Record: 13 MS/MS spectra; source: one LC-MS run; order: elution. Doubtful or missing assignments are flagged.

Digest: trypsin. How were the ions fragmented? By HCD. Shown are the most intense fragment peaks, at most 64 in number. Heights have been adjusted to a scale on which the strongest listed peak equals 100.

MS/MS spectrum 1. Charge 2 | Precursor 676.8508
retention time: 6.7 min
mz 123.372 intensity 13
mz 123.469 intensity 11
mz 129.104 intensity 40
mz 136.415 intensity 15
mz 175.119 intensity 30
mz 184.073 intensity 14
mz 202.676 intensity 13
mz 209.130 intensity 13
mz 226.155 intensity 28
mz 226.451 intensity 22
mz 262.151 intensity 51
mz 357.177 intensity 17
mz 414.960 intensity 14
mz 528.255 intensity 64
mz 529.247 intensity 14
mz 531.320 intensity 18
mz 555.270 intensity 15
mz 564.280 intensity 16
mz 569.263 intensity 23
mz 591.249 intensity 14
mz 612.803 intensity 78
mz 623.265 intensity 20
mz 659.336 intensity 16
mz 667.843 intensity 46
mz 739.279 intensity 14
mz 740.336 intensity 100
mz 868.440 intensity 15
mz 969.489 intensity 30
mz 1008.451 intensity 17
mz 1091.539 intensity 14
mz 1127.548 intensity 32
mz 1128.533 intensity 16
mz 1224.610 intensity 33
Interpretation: KPSATKPDHESR [0.99]
PTMs: none
Bond coverage: 8 of 11
Interpreted peaks:
740.336,y6
612.803,y11^2
528.255,y4
262.151,y2
667.843,p-H2O^2
1224.610,y11
1127.548,y10
969.489,y8
175.119,y1
226.155,b2
357.177,internal PSAT
564.280,y10^2
868.440,y7
555.270,y10-H2O^2
1091.539,b10
209.130,b2-NH3

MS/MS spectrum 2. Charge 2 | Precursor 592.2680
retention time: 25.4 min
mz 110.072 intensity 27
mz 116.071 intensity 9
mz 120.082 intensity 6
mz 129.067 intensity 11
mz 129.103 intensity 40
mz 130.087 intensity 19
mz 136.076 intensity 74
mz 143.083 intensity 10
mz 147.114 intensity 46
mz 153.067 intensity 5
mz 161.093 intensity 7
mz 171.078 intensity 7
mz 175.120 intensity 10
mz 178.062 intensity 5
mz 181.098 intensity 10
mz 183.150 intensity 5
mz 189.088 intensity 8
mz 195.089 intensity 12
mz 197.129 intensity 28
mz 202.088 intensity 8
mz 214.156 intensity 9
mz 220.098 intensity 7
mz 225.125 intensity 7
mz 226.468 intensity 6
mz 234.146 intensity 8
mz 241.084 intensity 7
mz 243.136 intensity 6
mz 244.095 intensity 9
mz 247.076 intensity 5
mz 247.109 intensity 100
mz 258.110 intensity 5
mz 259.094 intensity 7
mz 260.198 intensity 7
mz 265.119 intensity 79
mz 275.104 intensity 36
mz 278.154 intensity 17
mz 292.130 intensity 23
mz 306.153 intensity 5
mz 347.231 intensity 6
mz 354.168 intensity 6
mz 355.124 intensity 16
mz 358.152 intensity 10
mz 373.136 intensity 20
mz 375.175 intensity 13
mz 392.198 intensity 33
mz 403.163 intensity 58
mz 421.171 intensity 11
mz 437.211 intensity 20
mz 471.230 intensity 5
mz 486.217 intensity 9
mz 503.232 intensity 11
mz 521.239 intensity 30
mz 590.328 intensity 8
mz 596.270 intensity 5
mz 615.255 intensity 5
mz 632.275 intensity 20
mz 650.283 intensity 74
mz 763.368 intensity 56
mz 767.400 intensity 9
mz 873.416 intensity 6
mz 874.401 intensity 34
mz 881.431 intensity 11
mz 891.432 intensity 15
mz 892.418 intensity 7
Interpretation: EYQIEENMK [0.99]
PTMs: none
Bond coverage: 7 of 8
Interpreted peaks:
265.119,a2
650.283,y5
136.076,imm. Y
403.163,b3-H2O
763.368,y6
147.114,y1
129.103,y1-H2O
275.104,b2-H2O
874.401,y7-NH3
392.198,y3
521.239,y4
292.130,internal YQ
632.275,y5-H2O
373.136,internal EEN
437.211,y7-H2O^2
130.087,y1-NH3
278.154,y2
355.124,internal EEN-H2O
891.432,y7
375.175,y3-NH3
503.232,y4-H2O
421.171,b3
244.095,internal EN
225.125,internal IE-H2O
259.094,internal EE
241.084,internal EE-H2O
243.136,internal IE
873.416,y7-H2O

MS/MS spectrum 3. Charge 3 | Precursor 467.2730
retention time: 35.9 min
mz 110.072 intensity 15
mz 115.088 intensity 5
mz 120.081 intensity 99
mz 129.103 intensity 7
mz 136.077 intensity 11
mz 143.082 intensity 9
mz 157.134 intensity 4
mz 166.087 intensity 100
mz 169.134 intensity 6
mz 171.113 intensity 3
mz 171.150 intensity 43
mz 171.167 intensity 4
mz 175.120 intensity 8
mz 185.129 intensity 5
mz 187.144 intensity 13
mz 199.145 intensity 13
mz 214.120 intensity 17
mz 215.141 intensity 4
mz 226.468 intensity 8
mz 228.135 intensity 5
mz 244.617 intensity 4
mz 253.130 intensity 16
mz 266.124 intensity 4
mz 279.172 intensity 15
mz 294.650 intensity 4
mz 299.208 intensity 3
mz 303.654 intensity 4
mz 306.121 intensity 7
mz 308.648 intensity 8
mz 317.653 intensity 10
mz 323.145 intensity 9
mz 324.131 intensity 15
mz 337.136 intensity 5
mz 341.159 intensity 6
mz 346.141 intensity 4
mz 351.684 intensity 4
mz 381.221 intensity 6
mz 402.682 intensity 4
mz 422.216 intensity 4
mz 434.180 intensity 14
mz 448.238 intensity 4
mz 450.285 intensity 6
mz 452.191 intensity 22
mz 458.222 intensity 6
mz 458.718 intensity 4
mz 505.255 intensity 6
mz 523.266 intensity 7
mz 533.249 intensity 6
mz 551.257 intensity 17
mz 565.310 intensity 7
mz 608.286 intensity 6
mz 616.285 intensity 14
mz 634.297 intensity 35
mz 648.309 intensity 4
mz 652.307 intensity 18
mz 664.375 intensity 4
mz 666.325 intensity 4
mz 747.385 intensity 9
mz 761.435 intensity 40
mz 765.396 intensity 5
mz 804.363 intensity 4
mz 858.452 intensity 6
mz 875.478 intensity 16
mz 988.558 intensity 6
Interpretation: VVAAALNPVDFKR [0.99]
PTMs: none
Bond coverage: 8 of 12
Interpreted peaks:
120.081,imm. F
171.150,a2
761.435,y6
214.120,internal AAA
875.478,y7
199.145,b2
175.120,y1
565.310,y4
858.452,y7-NH3
450.285,y3
381.221,y6^2
988.558,y8
664.375,y5

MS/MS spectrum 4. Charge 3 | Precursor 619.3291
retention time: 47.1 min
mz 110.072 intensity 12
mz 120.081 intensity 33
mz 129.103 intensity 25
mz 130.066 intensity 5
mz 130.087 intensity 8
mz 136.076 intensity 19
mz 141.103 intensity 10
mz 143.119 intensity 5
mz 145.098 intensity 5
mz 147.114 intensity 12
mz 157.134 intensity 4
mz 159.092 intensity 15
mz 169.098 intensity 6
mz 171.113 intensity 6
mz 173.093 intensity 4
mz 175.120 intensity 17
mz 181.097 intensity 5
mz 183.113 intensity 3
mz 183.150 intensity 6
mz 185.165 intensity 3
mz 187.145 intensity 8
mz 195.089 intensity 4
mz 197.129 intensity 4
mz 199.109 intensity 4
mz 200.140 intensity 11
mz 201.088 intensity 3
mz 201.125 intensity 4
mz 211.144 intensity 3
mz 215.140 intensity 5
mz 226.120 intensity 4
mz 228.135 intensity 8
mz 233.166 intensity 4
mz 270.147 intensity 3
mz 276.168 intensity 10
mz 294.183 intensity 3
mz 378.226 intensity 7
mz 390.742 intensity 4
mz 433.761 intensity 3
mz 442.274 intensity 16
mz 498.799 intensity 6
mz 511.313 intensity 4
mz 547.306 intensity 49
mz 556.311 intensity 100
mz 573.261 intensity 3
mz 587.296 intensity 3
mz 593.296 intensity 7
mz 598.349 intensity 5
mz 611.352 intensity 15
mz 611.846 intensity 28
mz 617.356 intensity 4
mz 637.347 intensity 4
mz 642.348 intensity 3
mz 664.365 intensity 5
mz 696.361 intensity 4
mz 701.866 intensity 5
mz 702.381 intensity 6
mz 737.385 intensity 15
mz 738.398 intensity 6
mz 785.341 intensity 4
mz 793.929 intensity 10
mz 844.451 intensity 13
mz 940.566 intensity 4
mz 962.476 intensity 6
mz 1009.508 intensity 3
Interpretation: APTLAELTIEDEELRR [0.90]
PTMs: none
Bond coverage: 6 of 15
Interpreted peaks:
175.120,y1
737.385,y12^2
844.451,y14^2
793.929,y13^2
141.103,a2
169.098,b2
701.866,y11^2
637.347,y10^2
270.147,b3

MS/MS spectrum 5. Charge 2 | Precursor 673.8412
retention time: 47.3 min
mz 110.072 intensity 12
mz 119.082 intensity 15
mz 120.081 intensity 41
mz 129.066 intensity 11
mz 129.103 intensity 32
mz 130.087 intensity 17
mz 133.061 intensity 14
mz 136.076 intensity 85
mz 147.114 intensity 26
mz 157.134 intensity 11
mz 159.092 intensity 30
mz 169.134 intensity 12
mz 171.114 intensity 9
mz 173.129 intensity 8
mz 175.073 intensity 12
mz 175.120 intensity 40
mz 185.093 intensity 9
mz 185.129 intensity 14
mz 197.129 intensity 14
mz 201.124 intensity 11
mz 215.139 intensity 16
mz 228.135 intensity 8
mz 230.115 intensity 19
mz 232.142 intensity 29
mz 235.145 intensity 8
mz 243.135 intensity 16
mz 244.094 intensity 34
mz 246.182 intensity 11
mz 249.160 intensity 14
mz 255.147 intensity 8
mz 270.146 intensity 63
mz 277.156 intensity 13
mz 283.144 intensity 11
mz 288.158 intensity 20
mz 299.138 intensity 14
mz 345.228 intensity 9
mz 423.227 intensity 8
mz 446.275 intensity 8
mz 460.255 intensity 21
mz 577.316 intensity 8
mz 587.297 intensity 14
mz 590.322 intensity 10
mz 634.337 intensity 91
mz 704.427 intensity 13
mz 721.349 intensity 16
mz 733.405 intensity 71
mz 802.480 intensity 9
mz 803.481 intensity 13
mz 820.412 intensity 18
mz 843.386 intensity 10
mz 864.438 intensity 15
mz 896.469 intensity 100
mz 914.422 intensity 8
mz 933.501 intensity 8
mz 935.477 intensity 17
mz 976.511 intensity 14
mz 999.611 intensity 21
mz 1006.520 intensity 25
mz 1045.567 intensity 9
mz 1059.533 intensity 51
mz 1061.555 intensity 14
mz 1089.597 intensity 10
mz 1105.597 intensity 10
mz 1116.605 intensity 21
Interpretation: SSLYYVGMTGIR [0.99]
PTMs: none
Bond coverage: 9 of 11
Interpreted peaks:
896.469,y8
634.337,y6
136.076,imm. Y
733.405,y7
270.146,b3-H2O
1059.533,y9
175.120,y1
288.158,b3
249.160,internal LY-CO
277.156,internal LY
175.073,b2
201.124,internal SL
345.228,y3
171.114,internal GI
577.316,y5
446.275,y4
173.129,internal SL-CO

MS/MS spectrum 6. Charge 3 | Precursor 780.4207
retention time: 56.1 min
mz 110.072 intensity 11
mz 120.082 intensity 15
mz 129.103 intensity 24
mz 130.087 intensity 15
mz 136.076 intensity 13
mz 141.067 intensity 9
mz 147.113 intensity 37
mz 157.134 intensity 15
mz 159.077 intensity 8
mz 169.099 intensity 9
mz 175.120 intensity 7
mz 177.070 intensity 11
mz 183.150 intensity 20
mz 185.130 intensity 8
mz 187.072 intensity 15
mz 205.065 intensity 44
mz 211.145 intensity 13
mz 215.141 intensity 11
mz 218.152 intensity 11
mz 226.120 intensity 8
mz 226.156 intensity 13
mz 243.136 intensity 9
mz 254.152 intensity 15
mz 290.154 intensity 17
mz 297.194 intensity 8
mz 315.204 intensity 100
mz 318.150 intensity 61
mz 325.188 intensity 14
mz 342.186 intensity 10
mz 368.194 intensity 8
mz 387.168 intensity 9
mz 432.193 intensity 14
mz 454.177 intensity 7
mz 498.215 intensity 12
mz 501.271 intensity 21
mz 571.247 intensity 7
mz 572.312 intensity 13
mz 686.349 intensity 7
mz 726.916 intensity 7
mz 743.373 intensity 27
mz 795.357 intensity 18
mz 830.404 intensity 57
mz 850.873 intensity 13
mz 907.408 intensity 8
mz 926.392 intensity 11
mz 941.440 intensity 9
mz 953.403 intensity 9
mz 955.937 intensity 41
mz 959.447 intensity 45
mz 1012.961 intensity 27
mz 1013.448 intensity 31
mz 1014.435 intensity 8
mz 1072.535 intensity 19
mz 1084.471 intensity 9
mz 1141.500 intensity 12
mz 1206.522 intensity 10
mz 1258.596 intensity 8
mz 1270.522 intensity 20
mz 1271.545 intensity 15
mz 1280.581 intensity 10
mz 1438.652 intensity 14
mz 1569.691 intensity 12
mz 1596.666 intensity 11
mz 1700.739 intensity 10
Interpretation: ALGEM(+15.99)AIANPVFTHSQLPSLVK [0.60]
Interpreted peaks:
147.113,y1
129.103,y1-H2O
130.087,y1-NH3
120.082,imm. F
157.134,a2
110.072,imm. H
215.141,y4-NH3^2
185.130,b2
571.247,b6-H2O
726.916,y13^2

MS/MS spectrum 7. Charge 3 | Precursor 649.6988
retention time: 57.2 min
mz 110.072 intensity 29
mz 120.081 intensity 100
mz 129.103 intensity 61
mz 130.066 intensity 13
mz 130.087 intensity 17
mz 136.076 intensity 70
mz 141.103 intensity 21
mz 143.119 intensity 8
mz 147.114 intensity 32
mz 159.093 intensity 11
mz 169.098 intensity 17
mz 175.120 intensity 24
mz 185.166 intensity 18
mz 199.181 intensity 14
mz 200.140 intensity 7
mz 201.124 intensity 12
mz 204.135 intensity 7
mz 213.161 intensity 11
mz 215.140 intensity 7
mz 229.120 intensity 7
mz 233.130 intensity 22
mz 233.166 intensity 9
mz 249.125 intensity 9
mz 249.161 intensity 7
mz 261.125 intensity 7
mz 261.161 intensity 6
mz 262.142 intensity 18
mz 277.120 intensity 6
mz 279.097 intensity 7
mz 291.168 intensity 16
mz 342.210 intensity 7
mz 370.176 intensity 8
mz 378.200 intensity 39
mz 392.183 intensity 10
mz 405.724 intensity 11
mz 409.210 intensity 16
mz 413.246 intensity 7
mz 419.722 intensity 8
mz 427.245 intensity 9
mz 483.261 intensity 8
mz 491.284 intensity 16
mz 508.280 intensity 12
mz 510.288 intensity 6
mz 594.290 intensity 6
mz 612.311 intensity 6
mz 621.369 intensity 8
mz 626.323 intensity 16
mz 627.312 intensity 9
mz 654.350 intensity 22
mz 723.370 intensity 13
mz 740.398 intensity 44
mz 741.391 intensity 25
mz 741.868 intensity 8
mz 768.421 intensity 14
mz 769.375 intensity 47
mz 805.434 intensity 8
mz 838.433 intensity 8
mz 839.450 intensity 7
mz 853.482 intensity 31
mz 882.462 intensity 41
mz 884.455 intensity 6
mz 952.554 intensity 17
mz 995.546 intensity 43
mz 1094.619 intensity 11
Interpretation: IKEPSANIVLLDYISSGK [0.99]
PTMs: none
Bond coverage: 11 of 17
Interpreted peaks:
136.076,imm. Y
129.103,y1-H2O
769.375,y7
740.398,b7
995.546,y9
882.462,y8
378.200,y4
147.114,y1
853.482,b8
654.350,y6
185.166,internal IV-CO
130.087,y1-NH3
952.554,b9
291.168,y3
491.284,y5
723.370,b7-NH3
201.124,internal IS
213.161,internal IV
1094.619,y10
392.183,internal LDY
427.245,b8^2
370.176,internal PSAN
483.261,internal PSANI
204.135,y2
279.097,internal DY
229.120,internal LD

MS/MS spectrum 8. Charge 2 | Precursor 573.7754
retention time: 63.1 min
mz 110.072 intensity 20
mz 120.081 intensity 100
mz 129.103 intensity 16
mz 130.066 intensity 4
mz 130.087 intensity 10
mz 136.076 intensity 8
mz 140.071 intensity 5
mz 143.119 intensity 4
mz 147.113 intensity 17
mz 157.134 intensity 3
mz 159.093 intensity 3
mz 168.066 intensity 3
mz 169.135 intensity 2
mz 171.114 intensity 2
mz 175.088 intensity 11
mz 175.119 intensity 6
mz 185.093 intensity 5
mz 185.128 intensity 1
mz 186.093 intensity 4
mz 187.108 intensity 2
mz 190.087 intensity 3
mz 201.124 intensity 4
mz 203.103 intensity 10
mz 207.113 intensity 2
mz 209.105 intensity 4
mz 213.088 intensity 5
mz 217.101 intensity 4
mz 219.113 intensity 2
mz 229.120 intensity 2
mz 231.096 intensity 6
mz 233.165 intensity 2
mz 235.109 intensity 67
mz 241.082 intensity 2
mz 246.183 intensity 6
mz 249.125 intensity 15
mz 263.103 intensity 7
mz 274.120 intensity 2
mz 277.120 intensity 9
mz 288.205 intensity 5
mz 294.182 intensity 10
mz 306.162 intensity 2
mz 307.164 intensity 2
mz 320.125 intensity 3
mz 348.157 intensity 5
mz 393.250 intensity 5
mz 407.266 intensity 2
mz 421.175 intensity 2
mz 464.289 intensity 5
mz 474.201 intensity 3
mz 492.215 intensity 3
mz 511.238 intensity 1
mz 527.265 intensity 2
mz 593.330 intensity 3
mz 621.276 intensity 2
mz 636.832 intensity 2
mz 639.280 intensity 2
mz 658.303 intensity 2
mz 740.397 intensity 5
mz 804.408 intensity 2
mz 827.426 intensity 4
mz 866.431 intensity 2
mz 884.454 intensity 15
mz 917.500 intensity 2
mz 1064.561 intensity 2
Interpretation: DFGSFEAFVK [0.99]
PTMs: none
Bond coverage: 8 of 9
Interpreted peaks:
120.081,imm. F
235.109,a2
147.113,y1
129.103,y1-H2O
249.125,internal FE-CO
884.454,y8
130.087,y1-NH3
277.120,internal FE
263.103,b2
246.183,y2
740.397,y6
393.250,y3
464.289,y4
348.157,internal FEA
827.426,y7
593.330,y5
320.125,b3
219.113,internal AF
421.175,internal GSFE

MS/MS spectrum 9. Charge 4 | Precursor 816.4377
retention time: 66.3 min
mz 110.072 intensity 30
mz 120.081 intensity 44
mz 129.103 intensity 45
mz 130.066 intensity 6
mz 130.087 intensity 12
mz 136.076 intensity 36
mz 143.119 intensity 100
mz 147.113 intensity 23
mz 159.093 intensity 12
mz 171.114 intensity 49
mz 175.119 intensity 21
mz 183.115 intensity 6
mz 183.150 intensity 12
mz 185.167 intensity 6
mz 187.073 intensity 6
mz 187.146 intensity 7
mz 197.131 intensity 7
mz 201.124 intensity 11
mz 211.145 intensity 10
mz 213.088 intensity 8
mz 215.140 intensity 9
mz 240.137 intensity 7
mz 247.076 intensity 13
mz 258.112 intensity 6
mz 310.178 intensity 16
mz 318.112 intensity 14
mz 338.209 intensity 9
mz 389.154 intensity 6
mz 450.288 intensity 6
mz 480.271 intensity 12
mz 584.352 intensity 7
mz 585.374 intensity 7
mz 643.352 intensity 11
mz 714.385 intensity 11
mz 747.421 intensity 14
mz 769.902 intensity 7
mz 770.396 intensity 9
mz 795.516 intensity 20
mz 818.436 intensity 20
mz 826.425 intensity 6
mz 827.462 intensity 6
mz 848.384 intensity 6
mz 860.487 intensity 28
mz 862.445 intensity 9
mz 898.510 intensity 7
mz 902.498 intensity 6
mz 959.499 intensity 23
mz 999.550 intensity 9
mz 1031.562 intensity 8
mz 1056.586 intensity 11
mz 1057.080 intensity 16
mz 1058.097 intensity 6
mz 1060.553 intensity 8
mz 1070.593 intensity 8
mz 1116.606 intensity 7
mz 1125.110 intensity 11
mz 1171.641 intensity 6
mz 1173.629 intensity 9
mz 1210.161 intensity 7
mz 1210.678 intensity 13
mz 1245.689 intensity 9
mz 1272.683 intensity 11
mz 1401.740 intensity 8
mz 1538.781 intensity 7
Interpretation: AVMDAATIAGLHPLHLIHETTATALAYGIYK [0.99]
PTMs: none
Bond coverage: 18 of 30
Interpreted peaks:
143.119,a2
171.114,b2
129.103,y1-H2O
136.076,imm. Y
110.072,imm. H
147.113,y1
1057.080,y19^2 13C
310.178,y2
318.112,internal MDA
247.076,internal MD
130.087,y1-NH3
183.150,internal PL-CO
714.385,y6
1272.683,y12
1125.110,y20^2
643.352,y5
1056.586,y19^2
211.145,internal PL
1245.689,y23^2
215.140,internal TI
999.550,y9
1070.593,y10
1031.562,y29^3
1401.740,y13
1210.161,y22^2
1538.781,y14
769.902,y14^2
898.510,y8
1116.606,y20-NH3^2
197.131,internal TI-H2O
187.146,internal TI-CO
258.112,internal DAA
827.462,y7
389.154,internal MDAA
187.073,internal DA
1171.641,y11
826.425,y15^2

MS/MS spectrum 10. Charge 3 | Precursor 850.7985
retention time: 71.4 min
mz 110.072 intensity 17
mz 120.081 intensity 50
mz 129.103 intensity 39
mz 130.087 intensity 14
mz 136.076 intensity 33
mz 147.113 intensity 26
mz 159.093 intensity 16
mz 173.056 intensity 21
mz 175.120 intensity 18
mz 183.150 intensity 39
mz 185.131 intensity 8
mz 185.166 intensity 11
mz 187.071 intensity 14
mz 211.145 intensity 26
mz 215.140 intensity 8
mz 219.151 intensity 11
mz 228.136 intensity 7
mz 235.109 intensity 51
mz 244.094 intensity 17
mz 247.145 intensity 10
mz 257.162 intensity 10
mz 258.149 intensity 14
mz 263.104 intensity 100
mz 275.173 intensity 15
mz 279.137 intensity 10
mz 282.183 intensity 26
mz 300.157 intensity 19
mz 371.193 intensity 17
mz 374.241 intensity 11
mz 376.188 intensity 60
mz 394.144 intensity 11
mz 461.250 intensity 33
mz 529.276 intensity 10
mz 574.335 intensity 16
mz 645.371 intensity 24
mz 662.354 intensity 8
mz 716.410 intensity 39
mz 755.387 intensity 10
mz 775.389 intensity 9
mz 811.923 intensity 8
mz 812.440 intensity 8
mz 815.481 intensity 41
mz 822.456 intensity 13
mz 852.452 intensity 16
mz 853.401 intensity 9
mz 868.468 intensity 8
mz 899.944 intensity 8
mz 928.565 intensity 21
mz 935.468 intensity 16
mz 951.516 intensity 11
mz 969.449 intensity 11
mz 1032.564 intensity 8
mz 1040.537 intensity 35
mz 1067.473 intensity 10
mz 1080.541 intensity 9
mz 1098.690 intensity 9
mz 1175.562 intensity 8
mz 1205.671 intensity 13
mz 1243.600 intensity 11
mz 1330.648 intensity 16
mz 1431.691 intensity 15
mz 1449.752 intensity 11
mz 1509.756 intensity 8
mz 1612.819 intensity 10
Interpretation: GESVRPPVSLSVDEGLLVAALGTAGR [0.90]
PTMs: none
Bond coverage: 12 of 25
Interpreted peaks:
815.481,y9
716.410,y8
461.250,y5
645.371,y7
928.565,y10
300.157,internal EGL
175.120,y1
574.335,y6
187.071,b2
822.456,b8
755.387,b15^2
529.276,b5
868.468,b17^2
662.354,b13^2
1509.756,b15
811.923,b16^2

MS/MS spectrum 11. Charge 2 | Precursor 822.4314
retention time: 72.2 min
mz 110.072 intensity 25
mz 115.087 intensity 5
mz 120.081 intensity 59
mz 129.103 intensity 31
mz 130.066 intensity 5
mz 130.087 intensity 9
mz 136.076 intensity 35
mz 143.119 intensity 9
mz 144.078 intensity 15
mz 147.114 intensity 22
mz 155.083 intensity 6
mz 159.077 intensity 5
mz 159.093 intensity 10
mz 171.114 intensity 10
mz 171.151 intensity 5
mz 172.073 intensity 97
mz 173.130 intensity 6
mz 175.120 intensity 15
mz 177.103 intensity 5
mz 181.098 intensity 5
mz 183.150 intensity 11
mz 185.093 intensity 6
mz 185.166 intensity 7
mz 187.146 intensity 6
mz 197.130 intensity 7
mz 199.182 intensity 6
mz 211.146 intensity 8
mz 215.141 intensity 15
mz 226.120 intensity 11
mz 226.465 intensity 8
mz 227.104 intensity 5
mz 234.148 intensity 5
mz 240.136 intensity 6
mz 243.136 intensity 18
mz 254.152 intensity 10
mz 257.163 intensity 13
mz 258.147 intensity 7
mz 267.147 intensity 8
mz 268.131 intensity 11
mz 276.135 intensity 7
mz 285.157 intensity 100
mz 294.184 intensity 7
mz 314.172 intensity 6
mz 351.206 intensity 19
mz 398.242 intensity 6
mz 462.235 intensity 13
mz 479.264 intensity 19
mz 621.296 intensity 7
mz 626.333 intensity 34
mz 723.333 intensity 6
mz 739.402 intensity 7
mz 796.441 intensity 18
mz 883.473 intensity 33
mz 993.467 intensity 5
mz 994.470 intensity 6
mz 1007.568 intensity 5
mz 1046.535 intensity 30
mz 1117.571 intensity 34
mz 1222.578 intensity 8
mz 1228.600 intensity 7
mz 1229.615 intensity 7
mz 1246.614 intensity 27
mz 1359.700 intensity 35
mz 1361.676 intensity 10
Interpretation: NGILEAYSGIFQGFK [0.90]
PTMs: none
Bond coverage: 12 of 14
Interpreted peaks:
285.157,b3
172.073,b2
120.081,imm. F
1359.700,y12
136.076,imm. Y
1117.571,y10
626.333,y5
883.473,y8
129.103,y1-H2O
1046.535,y9
1246.614,y11
147.114,y1
479.264,y4
351.206,y3
796.441,y7
243.136,internal LE
215.141,internal LE-CO
144.078,a2
257.163,a3
462.235,y4-NH3
268.131,b3-NH3
171.114,internal GI
130.087,y1-NH3
143.119,internal GI-CO
267.147,b3-H2O
294.184,y2
276.135,internal FQ
258.147,internal SGI
1228.600,y11-H2O
398.242,b4
240.136,internal SGI-H2O
314.172,internal LEA

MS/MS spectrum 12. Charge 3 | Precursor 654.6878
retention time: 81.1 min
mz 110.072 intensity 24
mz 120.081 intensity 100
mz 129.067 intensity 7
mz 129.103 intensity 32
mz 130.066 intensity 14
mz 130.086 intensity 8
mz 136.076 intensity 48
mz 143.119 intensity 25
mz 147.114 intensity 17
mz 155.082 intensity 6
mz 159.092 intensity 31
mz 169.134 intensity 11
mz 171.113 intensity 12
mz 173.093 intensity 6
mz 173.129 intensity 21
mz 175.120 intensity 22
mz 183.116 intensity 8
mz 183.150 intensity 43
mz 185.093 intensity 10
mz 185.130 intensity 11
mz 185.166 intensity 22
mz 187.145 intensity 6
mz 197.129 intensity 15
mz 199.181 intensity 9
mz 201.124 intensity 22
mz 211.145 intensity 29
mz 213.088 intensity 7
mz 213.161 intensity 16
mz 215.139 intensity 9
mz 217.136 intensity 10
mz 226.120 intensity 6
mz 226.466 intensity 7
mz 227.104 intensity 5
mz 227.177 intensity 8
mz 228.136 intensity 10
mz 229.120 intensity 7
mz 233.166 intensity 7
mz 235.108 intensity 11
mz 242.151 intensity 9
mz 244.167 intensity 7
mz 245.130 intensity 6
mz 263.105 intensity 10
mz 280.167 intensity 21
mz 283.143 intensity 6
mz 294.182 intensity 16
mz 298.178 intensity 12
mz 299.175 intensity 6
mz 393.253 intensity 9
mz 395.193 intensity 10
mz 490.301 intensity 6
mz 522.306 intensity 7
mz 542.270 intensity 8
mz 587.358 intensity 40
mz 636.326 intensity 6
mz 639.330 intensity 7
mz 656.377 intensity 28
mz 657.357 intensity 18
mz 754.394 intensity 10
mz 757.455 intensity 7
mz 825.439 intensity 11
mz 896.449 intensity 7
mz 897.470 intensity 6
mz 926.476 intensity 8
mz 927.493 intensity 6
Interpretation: GLGAIIYEDSWAVPPVFK [0.90]
PTMs: none
Bond coverage: 8 of 17
Interpreted peaks:
120.081,imm. F
136.076,imm. Y
587.358,y5
129.103,y1-H2O
159.092,imm. W
143.119,a2
147.114,y1
294.182,y2
197.129,y3^2
171.113,b2
228.136,b3
242.151,internal LGA
393.253,y3
130.086,y1-NH3
299.175,b4
490.301,y4

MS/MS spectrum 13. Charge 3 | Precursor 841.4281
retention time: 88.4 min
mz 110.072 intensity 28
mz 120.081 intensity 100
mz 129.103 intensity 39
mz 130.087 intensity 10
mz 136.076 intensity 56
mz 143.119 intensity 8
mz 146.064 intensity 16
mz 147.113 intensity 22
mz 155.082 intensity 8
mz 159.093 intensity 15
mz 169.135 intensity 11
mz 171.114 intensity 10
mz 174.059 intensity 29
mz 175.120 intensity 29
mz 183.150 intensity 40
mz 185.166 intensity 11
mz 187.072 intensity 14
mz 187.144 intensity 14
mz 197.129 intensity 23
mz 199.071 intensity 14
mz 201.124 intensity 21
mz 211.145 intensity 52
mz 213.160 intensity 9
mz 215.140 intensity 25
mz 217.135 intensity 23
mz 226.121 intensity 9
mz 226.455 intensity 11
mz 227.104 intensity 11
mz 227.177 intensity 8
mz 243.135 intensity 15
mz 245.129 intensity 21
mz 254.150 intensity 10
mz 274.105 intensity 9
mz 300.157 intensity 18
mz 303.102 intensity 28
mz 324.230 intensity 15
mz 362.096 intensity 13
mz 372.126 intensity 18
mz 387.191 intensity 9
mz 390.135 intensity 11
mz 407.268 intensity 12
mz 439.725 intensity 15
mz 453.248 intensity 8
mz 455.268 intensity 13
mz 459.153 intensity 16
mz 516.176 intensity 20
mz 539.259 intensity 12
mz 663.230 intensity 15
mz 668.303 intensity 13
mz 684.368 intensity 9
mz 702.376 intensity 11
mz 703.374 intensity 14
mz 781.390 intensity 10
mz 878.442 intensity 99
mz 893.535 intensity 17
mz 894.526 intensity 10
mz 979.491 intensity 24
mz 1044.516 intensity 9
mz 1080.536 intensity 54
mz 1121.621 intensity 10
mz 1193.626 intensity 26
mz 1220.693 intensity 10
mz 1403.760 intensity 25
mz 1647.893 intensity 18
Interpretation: (+42.01)-MESSGELVPFPLLTTPIESNYR [0.90]
PTMs: acetylation on the N-terminus
Bond coverage: 14 of 21
Interpreted peaks:
120.081,imm. F
878.442,y7
136.076,imm. Y
1080.536,y9
211.145,internal PL
183.150,internal PL-CO
175.120,y1
174.059,b1
303.102,b2
1193.626,y10
1403.760,y12
215.140,internal LT
979.491,y8
217.135,internal PF-CO
197.129,internal VP
245.129,internal PF
516.176,b5-H2O
372.126,b3-H2O
1647.893,y14
300.157,internal GEL
146.064,a1
459.153,b4-H2O
243.135,internal EL
439.725,y7^2
663.230,b6
324.230,internal PLL
187.144,internal LT-CO
187.072,internal GE
455.268,internal PFPL
668.303,y5
539.259,y4
390.135,b3
185.166,internal LV-CO
169.135,internal VP-CO
781.390,y6
213.160,internal LV
387.191,internal SGEL
274.105,internal SGE
227.177,internal LL